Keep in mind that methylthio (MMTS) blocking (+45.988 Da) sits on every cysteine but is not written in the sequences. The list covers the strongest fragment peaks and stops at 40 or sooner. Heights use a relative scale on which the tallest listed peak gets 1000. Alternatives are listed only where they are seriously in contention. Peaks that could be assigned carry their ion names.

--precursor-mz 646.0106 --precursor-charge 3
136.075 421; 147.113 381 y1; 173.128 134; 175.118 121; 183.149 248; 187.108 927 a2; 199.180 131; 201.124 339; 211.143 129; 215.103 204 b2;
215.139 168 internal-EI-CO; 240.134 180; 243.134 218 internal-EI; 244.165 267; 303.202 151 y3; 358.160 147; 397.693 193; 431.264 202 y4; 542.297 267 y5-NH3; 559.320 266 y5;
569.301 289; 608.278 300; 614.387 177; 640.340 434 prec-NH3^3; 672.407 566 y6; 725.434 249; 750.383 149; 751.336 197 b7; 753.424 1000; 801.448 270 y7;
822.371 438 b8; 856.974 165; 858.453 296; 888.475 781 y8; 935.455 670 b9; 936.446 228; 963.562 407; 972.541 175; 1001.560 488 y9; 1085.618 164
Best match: DVDAVHNALLSEIQQGVK 99%
Mods: none
Monoisotopic mass: 1935.0062 Da
Intensity explained: 53%
Bond coverage: 11 of 17
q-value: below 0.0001
Apparently also in the isolation window: SLRPDALPLIEDLEKPK, 3+, precursor 645.37. Ions: b2 201.124, y2 244.165, b5 569.301, y5 614.387, b7 753.424, y7 858.453, b9 963.562

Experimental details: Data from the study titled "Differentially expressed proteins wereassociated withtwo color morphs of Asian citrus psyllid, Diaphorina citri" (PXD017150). The sample was prepared from Diaphorina citri. Whole psyllids cryoground, TCA/acetone precipitation, urea/TEAB resuspension, DTT reduction, MMTS alkylation, trypsin digestion, MCX SPE cleanup; LC-MS/MS on a Q Exactive. Proteolysis was carried out with trypsin. Instrument of acquisition: Q Exactive.